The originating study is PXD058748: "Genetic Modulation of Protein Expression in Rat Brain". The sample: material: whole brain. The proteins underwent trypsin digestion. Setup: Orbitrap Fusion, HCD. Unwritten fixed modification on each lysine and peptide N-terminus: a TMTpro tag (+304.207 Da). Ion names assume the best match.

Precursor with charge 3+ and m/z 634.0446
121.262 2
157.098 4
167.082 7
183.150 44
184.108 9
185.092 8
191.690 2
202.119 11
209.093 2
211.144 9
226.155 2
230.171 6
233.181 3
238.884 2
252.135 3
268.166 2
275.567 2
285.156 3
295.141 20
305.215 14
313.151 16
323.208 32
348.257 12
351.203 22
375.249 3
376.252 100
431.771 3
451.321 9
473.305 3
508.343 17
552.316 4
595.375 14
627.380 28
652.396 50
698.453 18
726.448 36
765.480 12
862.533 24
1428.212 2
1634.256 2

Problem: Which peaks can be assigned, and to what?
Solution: int GV (157.098); int PS-H2O (167.082); int PI-CO (183.150); int PS (185.092); int PI (211.144); int PPG (252.135); int PIG (268.166); int PSQ-H2O (295.141); cleaved tag (305.215); int PSQ (313.151); a1 (348.257); int PPGV (351.203); b1 (376.252); y6++ (431.771); y1 (451.321); b2 (473.305); y2 (508.343); y3 (595.375); b4 (627.380); y4 (652.396); a5 (698.453); b5 (726.448); y5 (765.480); y6 (862.533)

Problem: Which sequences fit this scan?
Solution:
1) APPGVPSQPIGSGK: confident, 99%

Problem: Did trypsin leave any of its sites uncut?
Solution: Count: 0.

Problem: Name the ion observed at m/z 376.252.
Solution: The m/z 376.252 peak is b1, meaning the first residue (A), charge 1+.

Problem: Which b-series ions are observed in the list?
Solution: b1, b2, b4 and b5.